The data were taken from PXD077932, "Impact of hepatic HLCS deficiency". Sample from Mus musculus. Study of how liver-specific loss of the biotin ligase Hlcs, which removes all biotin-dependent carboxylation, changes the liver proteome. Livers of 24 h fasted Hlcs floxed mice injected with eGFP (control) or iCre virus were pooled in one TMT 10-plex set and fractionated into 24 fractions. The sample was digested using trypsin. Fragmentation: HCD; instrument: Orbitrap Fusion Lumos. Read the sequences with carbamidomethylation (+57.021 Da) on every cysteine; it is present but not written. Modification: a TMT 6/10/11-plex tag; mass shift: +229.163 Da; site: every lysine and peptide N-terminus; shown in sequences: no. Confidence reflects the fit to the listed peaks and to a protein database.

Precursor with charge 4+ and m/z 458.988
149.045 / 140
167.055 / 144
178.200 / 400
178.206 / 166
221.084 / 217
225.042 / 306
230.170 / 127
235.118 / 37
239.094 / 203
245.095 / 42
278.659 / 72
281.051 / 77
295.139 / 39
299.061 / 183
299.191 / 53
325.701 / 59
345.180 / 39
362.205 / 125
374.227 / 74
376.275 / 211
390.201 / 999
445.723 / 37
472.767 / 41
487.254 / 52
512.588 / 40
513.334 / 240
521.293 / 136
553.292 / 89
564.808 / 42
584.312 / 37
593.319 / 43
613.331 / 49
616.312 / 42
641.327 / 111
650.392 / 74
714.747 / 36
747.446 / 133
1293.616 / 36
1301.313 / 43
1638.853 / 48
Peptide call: CPPGSPM[Oxidation]NPHHK [0.99]
PTMs: oxidation on M7; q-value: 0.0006; From protein: Endothelin-converting enzyme 1 (Ece1, Q4PZA2); Organism: Mus musculus; Order not shown by the fragments: P6-N8
Annotation: 390.201 b1+, 513.334 y2+, 376.275 y1+, 521.293 y7-CH4SO++, 747.446 y4+, 230.170 intact tag, 362.205 a1+, 641.327 b4+, 553.292 y7++, 374.227 y4++, 650.392 y3+, 325.701 y3++, 487.254 b2+, 613.331 a4+, 245.095 internal PM[Oxidation], 616.312 y9-H2O++, 235.118 internal PH, 584.312 b3+